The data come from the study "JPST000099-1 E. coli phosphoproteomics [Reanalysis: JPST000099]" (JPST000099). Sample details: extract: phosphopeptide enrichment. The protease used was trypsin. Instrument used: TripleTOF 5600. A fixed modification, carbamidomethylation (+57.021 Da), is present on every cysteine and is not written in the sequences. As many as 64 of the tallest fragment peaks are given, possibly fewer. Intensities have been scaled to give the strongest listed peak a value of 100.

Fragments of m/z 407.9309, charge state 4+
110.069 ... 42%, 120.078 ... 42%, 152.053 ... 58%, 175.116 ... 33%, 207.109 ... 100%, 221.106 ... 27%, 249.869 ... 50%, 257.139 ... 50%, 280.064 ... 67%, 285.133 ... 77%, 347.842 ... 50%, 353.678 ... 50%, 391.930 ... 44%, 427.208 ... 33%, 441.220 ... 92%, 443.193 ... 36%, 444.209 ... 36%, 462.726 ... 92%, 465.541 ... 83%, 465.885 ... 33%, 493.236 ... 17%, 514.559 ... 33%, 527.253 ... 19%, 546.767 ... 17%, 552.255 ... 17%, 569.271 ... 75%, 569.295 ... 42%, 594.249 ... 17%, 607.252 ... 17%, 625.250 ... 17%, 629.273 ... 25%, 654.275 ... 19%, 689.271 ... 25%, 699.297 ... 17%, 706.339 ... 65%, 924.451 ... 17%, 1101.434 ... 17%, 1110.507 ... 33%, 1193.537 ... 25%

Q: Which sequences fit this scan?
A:
1. SFHM[Oxidation]GEAFHQHER [0.99]

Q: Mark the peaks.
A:
110.07 Imm-H
175.12 y1
207.11 a2
257.14 int. FH-CO
285.13 int. FH
353.68 y5++
391.93 prec-CH4SO++++
427.21 y6++
441.22 y3
462.73 y7++
465.54 y11+++
514.56 y12+++
527.25 y8++
552.26 y4-NH3
569.27 y4
629.27 y10++
654.28 b11-H2O++
706.34 y5
924.45 y7
1110.51 y9

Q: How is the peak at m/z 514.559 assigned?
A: The peak at m/z 514.559 is the ion y12+++, which here means the last 12 residues (FHMGEAFHQHER), charge 3+.